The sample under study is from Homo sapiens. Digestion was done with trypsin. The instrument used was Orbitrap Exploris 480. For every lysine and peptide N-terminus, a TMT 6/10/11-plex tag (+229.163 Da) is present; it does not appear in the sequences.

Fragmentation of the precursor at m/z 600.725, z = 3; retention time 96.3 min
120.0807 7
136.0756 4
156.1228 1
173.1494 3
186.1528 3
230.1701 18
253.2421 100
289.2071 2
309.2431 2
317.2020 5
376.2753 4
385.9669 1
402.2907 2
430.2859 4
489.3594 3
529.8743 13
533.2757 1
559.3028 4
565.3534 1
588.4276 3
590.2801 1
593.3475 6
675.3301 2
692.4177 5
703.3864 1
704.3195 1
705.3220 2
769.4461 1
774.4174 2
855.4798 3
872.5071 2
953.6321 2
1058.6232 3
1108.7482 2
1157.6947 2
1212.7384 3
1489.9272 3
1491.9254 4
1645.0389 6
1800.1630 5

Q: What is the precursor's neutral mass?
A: Taking the proton mass 1.00728 off the m/z and then multiplying by 3 gives 1799.153 Da.

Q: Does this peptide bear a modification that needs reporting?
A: No.

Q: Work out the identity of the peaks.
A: y1 at 376.28, y2 at 489.36, y3 at 588.43, y5 at 1108.75, b1 at 317.20, b2 at 430.29, b3 at 593.35, b4 at 692.42, b5 at 855.48, b6 at 1212.74, a1 at 289.21, a2 at 402.29, a3 at 565.35, p at 1800.16, immonium Y at 136.08, cleaved tag at 230.17

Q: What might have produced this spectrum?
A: SIYVYKVLK, probability 99%

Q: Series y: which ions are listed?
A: y1, y2, y3 and y5.